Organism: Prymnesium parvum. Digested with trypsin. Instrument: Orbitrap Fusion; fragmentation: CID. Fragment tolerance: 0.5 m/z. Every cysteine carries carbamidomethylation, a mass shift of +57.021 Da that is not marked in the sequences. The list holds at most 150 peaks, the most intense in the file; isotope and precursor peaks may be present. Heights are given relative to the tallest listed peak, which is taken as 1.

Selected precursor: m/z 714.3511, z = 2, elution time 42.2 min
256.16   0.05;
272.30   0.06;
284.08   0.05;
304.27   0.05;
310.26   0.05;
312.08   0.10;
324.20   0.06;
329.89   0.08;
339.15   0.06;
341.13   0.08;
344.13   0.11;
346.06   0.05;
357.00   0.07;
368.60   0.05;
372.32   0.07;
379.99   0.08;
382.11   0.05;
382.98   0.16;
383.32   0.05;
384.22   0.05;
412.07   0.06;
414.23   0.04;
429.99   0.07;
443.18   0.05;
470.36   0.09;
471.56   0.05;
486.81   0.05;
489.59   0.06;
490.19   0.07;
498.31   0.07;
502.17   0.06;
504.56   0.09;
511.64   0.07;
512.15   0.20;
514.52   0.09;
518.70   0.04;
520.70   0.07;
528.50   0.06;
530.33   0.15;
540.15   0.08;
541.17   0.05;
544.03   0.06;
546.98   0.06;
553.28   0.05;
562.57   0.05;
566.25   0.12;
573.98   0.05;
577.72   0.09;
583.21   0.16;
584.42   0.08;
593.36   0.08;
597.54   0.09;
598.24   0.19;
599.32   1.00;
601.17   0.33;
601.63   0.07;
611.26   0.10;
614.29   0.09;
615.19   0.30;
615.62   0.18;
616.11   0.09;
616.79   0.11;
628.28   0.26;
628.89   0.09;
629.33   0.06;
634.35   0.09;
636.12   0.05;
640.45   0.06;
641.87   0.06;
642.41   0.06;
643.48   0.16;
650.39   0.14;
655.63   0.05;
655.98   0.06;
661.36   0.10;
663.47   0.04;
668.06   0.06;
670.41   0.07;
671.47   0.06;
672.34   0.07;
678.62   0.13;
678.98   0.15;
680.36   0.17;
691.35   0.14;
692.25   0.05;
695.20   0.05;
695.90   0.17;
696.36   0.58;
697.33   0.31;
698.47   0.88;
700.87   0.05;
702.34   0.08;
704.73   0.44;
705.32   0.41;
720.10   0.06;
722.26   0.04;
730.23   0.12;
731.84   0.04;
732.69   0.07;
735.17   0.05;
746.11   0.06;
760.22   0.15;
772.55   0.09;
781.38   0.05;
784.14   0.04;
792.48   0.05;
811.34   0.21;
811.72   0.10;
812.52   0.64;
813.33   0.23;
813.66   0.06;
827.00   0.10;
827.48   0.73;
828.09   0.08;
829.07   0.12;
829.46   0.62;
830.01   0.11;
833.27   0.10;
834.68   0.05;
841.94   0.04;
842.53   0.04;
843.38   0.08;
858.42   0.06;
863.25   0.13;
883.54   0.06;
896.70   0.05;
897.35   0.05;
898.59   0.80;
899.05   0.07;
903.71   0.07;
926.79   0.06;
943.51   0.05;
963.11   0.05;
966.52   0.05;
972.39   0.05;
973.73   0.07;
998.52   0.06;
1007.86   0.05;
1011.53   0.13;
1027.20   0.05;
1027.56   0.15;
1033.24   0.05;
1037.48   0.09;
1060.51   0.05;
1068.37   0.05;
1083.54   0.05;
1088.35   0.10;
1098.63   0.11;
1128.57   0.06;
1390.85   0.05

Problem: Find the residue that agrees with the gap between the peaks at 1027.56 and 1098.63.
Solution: Gap 71.07: alanine (A), residue mass 71.04.

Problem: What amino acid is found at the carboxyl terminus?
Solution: K (lysine).

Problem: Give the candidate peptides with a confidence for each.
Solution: EAEAEAEVPAAAAAK (very strong, 99%)

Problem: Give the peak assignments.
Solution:
y7+: 599.32
y8+: 698.47
y10+: 898.59
y9+: 827.48
b8+: 829.46
precursor-H2O++: 705.32
b6+: 601.17
b8-H2O+: 811.34
b5-H2O+: 512.15
b6-H2O+: 583.21
y11+: 1027.56
b5+: 530.33
b7+: 730.23
y12+: 1098.63
b3-H2O+: 312.08
y13++: 614.29
y11++: 514.52
b11+: 1068.37

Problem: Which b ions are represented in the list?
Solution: b5, b6, b7, b8 and b11.

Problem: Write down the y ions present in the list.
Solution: y7, y8, y9, y10, y11, y12 and y13.

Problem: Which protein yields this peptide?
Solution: GAE domain-containing protein (AB1Y20_019875, A0AB34JS33), residues 106 to 120.

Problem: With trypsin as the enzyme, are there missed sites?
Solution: No.